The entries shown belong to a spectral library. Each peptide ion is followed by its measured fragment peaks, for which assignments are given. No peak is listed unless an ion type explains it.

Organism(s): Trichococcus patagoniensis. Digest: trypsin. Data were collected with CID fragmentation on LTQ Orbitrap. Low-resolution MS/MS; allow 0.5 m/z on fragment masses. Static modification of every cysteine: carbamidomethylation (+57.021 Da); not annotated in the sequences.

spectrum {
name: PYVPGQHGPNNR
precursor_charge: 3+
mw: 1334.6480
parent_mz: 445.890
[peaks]
233.13 7 "a(2)" / 261.05 17 "b(2)" / 347.80 3 "y(6)^2" / 390.05 4 "b(7)^2" / 418.74 5 "b(8)^2" / 488.83 100 "y(9)^2" / 500.30 2 "y(4)" / 538.43 75 "y(10)^2"
557.31 11 "y(5)" / 558.30 1 "y(5) 13C" / 619.90 24 "y(11)^2" / 694.33 2 "y(6)"
}
Confidence: high, 99%

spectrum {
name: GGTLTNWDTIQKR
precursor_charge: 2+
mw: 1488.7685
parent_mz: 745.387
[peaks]
303.26 6 "y(2)" / 431.23 27 "y(3)" / 530.87 10 "y(8)^2" / 544.29 11 "y(4) or b(6)" / 581.55 40 "y(9)^2" / 637.94 21 "y(10)^2" / 645.45 72 "y(5)" / 688.27 19 "y(11)^2"
712.22 9 "b(7)-18" / 736.53 100 "precursor-18^2" / 760.32 33 "y(6)" / 845.31 9 "b(8)" / 946.68 24 "y(7)" / 1060.37 42 "y(8)" / 1144.50 27 "y(9)-17" / 1145.45 9 "y(9)-17 13C"
1161.54 36 "y(9)" / 1162.45 14 "y(9) 13C" / 1169.44 8 "b(11)-18" / 1170.66 16 "b(11)-17" / 1315.80 16 "b(12)"
}
Confidence: high, 99%

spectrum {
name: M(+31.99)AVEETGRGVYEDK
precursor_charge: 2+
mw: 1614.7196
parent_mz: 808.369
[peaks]
262.22 20 "y(2)" / 373.14 13 "y(3)-18" / 391.22 7 "y(3)" / 463.00 6 "b(4)" / 554.14 38 "y(4)" / 555.22 7 "y(4) 13C" / 564.14 5 "a(5)" / 577.20 8 "y(10)^2"
641.67 13 "y(11)^2" / 675.07 7 "b(6)-18" / 691.36 24 "y(12)^2" / 726.78 10 "y(13)^2" / 799.16 24 "precursor-18^2" / 866.26 6 "y(7)" / 906.37 17 "b(8)" / 907.40 6 "b(8) 13C"
923.32 18 "y(8)" / 924.51 7 "y(8) 13C" / 963.22 5 "b(9)" / 1006.29 7 "y(9)-18" / 1007.40 13 "y(9)-17" / 1024.48 45 "y(9)" / 1025.30 23 "y(9) 13C" / 1034.36 12 "a(10)"
1044.53 6 "b(10)-18" / 1062.25 100 "b(10)" / 1063.29 38 "b(10) 13C" / 1135.49 12 "y(10)-18" / 1136.45 17 "y(10)-17" / 1137.40 12 "y(10)-17 13C" / 1153.55 31 "y(10)" / 1154.47 17 "y(10) 13C"
1225.45 62 "b(11)" / 1226.50 23 "b(11) 13C" / 1282.45 35 "y(11)" / 1283.53 20 "y(11) 13C" / 1354.39 71 "b(12)" / 1355.42 55 "b(12) 13C" / 1451.63 8 "b(13)-18" / 1469.59 57 "b(13)"
1470.55 38 "b(13) 13C"
}
Confidence: fairly high, 90%